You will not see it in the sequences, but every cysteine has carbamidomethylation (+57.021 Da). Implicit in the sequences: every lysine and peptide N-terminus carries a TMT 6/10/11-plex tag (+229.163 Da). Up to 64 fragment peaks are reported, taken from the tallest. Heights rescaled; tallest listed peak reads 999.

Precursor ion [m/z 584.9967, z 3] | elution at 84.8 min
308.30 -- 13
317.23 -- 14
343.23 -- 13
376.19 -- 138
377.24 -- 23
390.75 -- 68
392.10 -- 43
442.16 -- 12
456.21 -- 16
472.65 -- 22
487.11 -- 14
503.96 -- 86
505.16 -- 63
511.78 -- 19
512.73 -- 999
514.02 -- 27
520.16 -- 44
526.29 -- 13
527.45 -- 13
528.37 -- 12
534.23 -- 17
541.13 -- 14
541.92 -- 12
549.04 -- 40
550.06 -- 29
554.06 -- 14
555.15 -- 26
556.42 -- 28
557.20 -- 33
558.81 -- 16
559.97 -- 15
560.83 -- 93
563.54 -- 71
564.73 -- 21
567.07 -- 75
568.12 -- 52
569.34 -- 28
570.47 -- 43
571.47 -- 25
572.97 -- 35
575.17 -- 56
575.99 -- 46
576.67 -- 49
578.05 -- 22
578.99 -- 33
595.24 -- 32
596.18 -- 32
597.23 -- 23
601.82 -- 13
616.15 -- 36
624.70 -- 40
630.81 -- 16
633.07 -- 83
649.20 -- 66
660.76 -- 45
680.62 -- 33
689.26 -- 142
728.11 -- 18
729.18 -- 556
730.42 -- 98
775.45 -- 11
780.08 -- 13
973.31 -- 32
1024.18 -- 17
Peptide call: ISWIPFM(ox)QEK
Match probability: 99%
Theoretical neutral mass: 1751.9686 Da | Precursor mass error: -0.2 ppm | Matched intensity: 57% | Backbone bonds with an ion: 5 of 9 | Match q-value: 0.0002 | Organism: Mus musculus | Measured neutral mass: 1751.968 Da | Stretches of unproven order: I1-I4, P5-F6
Annotation: 376.19: y1 | 377.24: y1 13C | 503.96: y6-H2O²⁺ or y6-NH3²⁺ | 512.73: y6²⁺ | 560.83: b7²⁺ | 624.70: b8²⁺ | 633.07: y3 | 689.26: b9²⁺ | 729.18: b4 | 973.31: b6

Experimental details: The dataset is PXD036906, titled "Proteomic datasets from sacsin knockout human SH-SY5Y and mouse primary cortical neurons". Sampled organism(s): Mus musculus. Cleaved with trypsin. The data were collected using CID fragmentation. Fragment m/z values are accurate only to about 0.5.